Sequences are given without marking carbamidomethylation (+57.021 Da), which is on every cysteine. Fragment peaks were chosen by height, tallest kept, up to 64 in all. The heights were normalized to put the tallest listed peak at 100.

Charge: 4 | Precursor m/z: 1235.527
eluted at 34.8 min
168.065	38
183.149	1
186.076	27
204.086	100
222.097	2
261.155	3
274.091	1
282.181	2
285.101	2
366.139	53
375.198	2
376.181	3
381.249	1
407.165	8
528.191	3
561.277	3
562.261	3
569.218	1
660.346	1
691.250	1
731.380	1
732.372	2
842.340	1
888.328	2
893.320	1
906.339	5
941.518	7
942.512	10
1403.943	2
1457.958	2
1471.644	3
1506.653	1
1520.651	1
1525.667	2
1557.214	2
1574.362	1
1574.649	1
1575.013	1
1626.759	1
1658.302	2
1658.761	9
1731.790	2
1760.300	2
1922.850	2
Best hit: not identified
Neutral mass: 4938.079 Da

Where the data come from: The digesting enzyme was trypsin. Fragmentation technique: HCD.